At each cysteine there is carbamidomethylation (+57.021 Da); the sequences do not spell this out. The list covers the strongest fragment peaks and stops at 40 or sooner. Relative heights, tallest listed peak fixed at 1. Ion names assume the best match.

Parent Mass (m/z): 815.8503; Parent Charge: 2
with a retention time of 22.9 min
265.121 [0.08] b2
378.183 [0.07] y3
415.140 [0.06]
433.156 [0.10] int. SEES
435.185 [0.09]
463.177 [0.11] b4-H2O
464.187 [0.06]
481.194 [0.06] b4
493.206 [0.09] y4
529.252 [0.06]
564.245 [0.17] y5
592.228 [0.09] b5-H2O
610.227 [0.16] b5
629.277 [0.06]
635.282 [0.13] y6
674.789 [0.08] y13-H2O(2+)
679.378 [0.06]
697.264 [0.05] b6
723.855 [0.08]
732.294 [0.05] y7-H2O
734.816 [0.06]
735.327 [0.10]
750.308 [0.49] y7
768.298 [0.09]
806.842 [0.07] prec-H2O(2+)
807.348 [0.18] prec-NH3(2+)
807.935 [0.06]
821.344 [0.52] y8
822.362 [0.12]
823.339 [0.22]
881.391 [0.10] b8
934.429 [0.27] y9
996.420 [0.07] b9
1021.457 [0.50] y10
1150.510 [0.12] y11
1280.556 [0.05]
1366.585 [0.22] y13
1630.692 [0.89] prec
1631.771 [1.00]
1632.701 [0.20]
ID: YTSEESLADAADCAK (99%)
Mods: only the fixed ones
Molecular formula: C66H103N17O29S
Monoisotopic mass: 1629.6828 Da
Error: +2.0 ppm
Share of listed intensity explained: 66%
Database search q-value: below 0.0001
Protein's organism: Brucella abortus

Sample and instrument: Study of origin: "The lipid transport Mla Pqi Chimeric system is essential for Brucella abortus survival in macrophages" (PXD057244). Sampled organism(s): Brucella abortus. Cells lysed with DDM buffer and sonicated; avidin blocking; MpcA-StrepTag affinity purification on MagStrep XT beads; FASP tryptic digestion; LC-MS/MS on a timsTOF Pro. The sample was digested using trypsin. Instrument of acquisition: timsTOF Pro.